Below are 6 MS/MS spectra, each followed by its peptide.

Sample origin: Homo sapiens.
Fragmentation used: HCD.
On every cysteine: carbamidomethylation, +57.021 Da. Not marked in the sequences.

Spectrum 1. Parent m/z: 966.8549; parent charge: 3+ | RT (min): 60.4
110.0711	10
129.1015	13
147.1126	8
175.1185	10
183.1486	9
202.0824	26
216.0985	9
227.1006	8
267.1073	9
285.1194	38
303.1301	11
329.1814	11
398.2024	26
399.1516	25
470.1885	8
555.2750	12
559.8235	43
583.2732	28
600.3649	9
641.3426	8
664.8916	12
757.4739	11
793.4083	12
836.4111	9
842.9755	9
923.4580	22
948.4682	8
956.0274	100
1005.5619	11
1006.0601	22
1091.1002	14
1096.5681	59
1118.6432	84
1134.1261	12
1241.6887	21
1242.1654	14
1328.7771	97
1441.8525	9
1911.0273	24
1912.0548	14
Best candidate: NSTLNTSGLVPEGDALPIPGAHRPGVVTK isolated at M+1
P(correct): 85%
Backbone bonds with an ion: 12 of 28
From protein: Cytosolic 10-formyltetrahydrofolate dehydrogenase (ALDH1L1, O75891)
Residues: 246-274
Species: Homo sapiens
Measured neutral mass: 2897.543 Da (M+1 peak)
Peak assignments:
  110.0711 imm. H
  129.1015 y1-H2O
  147.1126 y1
  202.0824 b2
  216.0985 internal NT
  227.1006 internal PE
  285.1194 b3-H2O
  303.1301 b3
  329.1814 internal TLN
  398.2024 b4-H2O
  399.1516 internal PEGD
  470.1885 internal PEGDA
  559.8235 y11^2+
  583.2732 internal PEGDAL
  600.3649 y6
  664.8916 y13^2+
  842.9755 y17^2+
  956.0274 y19^2+
  1005.5619 y20^2+
  1006.0601 y20^2+ iso1
  1118.6432 y11
  1134.1261 y23^2+
  1241.6887 y25^2+
  1328.7771 y13
  1441.8525 y14
  1911.0273 y19

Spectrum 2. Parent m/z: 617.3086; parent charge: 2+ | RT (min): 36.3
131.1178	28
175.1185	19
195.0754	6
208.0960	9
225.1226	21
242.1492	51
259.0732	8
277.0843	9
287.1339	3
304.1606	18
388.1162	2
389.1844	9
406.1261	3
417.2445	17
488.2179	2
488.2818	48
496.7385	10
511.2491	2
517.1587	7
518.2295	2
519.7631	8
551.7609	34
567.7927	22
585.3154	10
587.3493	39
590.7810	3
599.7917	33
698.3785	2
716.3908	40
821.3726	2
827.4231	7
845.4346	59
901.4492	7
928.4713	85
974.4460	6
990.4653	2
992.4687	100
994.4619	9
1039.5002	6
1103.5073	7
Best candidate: LQM[+15.9949]EEVAIER
P(correct): 99%
Backbone bonds with an ion: 8 of 9
From protein: Caspase recruitment domain-containing protein 9 (CARD9, Q9H257)
Residues: 348-357
Species: Homo sapiens
Measured neutral mass: 1232.603 Da
Peak assignments:
  175.1185 y1
  225.1226 b2-NH3
  242.1492 b2
  259.0732 internal M[+15.9949]E-H2O
  277.0843 internal M[+15.9949]E
  287.1339 y2-NH3
  304.1606 y2
  388.1162 internal M[+15.9949]EE-H2O
  389.1844 b3
  406.1261 internal M[+15.9949]EE
  417.2445 y3
  488.2818 y4
  496.7385 y8^2+
  518.2295 b4
  551.7609 y9-H2O^2+
  587.3493 y5
  698.3785 y6-H2O
  716.3908 y6
  827.4231 y7-H2O
  845.4346 y7
  928.4713 y8-CH4SO
  992.4687 y8
  1103.5073 y9-NH3

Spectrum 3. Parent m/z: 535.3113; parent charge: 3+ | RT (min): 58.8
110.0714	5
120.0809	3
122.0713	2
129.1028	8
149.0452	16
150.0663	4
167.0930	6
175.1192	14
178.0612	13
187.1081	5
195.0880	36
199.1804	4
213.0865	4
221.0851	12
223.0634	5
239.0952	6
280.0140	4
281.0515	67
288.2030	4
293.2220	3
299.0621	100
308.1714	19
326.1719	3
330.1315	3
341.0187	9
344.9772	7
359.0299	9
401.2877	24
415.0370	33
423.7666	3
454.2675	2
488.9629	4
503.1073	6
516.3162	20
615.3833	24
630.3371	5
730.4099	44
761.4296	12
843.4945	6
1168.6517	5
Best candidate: GHIKPDLIDVDLIR
P(correct): 99%
Backbone bonds with an ion: 10 of 13
From protein: Protein PHTF1 (PHTF1, Q9UMS5)
Residues: 44-57
Species: Homo sapiens
Measured neutral mass: 1602.912 Da
Peak assignments:
  110.0714 imm. H
  167.0930 a2
  175.1192 y1
  195.0880 b2
  288.2030 y2
  308.1714 b3
  326.1719 internal PDL
  330.1315 internal DVD
  401.2877 y3
  454.2675 internal IKPD
  516.3162 y4
  615.3833 y5
  630.3371 b6-H2O
  730.4099 y6
  761.4296 b7
  843.4945 y7
  1168.6517 y10

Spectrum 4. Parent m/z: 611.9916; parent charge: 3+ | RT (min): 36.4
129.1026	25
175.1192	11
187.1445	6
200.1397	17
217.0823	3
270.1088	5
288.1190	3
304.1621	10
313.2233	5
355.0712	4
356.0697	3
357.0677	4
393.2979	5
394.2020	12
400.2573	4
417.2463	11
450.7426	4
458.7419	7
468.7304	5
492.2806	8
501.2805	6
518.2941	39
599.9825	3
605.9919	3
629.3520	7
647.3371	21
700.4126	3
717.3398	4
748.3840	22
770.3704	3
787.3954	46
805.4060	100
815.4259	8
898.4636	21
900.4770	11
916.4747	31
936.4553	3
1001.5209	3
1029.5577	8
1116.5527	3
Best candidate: AKISTQADTIGTETLER
P(correct): 99%
Backbone bonds with an ion: 12 of 16
From protein: Hemoglobin subunit zeta (HBZ, P02008)
Residues: 16-32
Species: Homo sapiens
Measured neutral mass: 1832.953 Da
Peak assignments:
  175.1192 y1
  200.1397 b2
  217.0823 internal DT
  270.1088 internal ADT-H2O
  288.1190 internal ADT
  304.1621 y2
  313.2233 b3
  394.2020 y7-H2O^2+
  400.2573 b4
  417.2463 y3
  450.7426 y8-H2O^2+
  458.7419 b9^2+
  518.2941 y4
  605.9919 prec-H2O^3+
  647.3371 y5
  748.3840 y6
  787.3954 y7-H2O
  805.4060 y7
  815.4259 b8
  898.4636 b9-H2O
  900.4770 y8-H2O
  916.4747 b9
  1001.5209 y9-H2O
  1029.5577 b10
  1116.5527 y10-H2O

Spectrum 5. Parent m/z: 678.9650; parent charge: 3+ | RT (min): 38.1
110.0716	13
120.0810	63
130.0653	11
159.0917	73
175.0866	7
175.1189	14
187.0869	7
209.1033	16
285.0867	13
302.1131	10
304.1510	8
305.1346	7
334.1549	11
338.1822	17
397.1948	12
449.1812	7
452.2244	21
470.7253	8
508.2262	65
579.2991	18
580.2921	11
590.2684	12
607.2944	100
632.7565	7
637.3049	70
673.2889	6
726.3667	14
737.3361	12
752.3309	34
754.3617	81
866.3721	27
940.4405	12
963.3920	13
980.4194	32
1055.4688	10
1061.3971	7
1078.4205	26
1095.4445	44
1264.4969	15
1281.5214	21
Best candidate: HANGQVFWDNNDGQNYR
P(correct): 99%
Backbone bonds with an ion: 12 of 16
From protein: Protein phosphatase 1 regulatory subunit 3C (PPP1R3C, Q9UQK1)
Residues: 239-255
Species: Homo sapiens
Measured neutral mass: 2033.873 Da
Peak assignments:
  110.0716 imm. H
  120.0810 imm. F
  159.0917 imm. W
  175.1189 y1
  209.1033 b2
  302.1131 internal WD
  304.1510 b6^2+
  305.1346 b3-H2O
  334.1549 internal FW
  338.1822 y2
  449.1812 internal FWD
  452.2244 y3
  470.7253 b8^2+
  508.2262 b5
  579.2991 a6
  590.2684 b6-NH3
  607.2944 b6
  632.7565 y10-NH3^2+
  637.3049 y5
  673.2889 prec-NH3^3+
  726.3667 a7
  737.3361 b7-NH3
  752.3309 y6
  754.3617 b7
  866.3721 y7
  940.4405 b8
  963.3920 y8-NH3
  980.4194 y8
  1055.4688 b9
  1078.4205 y9-NH3
  1095.4445 y9
  1264.4969 y10-NH3
  1281.5214 y10

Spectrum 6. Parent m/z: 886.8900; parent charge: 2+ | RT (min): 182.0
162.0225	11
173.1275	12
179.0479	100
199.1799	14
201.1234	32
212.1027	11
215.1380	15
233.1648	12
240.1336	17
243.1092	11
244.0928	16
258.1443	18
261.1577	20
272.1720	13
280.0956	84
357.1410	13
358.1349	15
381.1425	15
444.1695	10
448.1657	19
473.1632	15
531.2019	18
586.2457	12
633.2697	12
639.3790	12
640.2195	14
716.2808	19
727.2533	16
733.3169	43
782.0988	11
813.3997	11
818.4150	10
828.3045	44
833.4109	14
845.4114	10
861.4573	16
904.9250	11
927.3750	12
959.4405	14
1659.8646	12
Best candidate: FLDDNQIVTSSGDTTC
P(correct): 99%
Backbone bonds with an ion: 9 of 15
From protein: Guanine nucleotide-binding protein G(I)/G(S)/G(T) subunit beta-1 (GNB1, P62873)
Residues: 151-166
Species: Homo sapiens
Measured neutral mass: 1771.765 Da
Peak assignments:
  173.1275 internal VT-CO
  179.0479 y1
  201.1234 internal VT
  233.1648 a2
  243.1092 internal NQ
  261.1577 b2
  280.0956 y2
  358.1349 internal DNQ
  381.1425 y3
  473.1632 internal DDNQ
  640.2195 y6
  716.2808 b6-NH3
  727.2533 y7
  733.3169 b6
  828.3045 y8
  927.3750 y9